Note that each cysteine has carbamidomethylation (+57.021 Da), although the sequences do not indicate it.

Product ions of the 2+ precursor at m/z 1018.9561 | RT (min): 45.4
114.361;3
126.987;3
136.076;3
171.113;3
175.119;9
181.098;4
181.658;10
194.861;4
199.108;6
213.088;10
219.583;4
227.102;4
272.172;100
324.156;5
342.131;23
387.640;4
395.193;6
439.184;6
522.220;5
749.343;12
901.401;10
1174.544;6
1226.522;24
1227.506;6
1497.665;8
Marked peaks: 175.119 (y1 +R) | 272.172 (y2 +P) | 901.401 (y8) | 1174.544 (y11 +ATT) | 1497.665 (y14 +PPE) | 749.343 (y14^2) | 213.088 (b2 +PD) | 342.131 (b3 +E) | 439.184 (b4 +P) | 522.220 (b5-H2O) | 171.113 (internal PT-CO) | 181.098 (internal PT-H2O) | 199.108 (internal PT) | 227.102 (internal EP) | 324.156 (internal PPE) | 395.193 (internal PPEA)
Assignment: PDEPTPPEATTPNSESDPR (90%)
Modified residues: none
Error: +0.3 ppm
Share of listed intensity explained: 78%
Backbone bonds with an ion: 8 of 18
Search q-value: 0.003
Precursor neutral mass: 2035.898 Da
Residues whose order the peaks leave open: P1-D2, P6-E8, A9-T11, P12-D17

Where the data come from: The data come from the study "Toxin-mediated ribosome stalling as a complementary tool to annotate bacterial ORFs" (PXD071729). The sample was taken from Mycobacterium tuberculosis H37Rv. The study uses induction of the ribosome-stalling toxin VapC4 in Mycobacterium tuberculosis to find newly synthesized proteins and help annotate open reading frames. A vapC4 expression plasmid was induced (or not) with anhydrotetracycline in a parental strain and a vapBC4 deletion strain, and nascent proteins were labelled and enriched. The digesting enzyme was trypsin. For these measurements the instrument was Orbitrap Eclipse.